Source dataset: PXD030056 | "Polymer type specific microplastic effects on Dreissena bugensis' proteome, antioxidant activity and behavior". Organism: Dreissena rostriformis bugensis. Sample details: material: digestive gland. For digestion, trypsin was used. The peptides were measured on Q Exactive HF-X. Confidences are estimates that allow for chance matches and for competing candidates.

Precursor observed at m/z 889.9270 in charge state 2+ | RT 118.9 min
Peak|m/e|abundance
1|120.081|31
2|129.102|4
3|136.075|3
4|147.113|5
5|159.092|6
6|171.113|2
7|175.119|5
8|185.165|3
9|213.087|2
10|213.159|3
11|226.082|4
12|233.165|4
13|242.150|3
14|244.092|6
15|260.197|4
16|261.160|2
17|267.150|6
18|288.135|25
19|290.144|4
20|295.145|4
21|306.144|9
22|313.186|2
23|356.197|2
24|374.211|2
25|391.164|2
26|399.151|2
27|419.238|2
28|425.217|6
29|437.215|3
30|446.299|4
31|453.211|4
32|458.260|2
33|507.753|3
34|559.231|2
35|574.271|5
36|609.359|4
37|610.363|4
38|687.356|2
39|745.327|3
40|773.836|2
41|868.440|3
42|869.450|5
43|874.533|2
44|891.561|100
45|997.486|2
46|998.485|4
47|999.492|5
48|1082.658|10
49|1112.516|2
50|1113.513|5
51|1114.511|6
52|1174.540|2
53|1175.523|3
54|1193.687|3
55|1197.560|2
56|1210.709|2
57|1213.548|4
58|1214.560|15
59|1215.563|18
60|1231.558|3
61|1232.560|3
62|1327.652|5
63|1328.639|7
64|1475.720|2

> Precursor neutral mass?
It comes to 1777.839 Da, via (m/z − 1.00728) × 2.

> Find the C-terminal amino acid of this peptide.
Residue: lysine (K).

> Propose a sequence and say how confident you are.
* GTFFITDEGSDYSVIK (almost certain)

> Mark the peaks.
- 147.113: y1
- 260.197: y2
- 446.299: y4
- 609.359: y5
- 868.440: y8
- 997.486: y9
- 1112.516: y10
- 1213.548: y11
- 306.144: b3
- 453.211: b4
- 129.102: y1-H2O
- 288.135: b3-H2O
- 425.217: a4
- 120.081: immonium F
- 136.075: immonium Y

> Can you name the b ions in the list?
b3 and b4.

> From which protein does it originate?
NodB homology domain-containing protein (DPMN_078221, A0A9D3YQQ3, Dreissena polymorpha), residues 128 to 143 (not unique: other genes encoding it, 1).

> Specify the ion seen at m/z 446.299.
The signal at m/z 446.299 corresponds to y4, namely the last 4 residues (SVIK), charge 1+.

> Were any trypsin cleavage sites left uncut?
None present.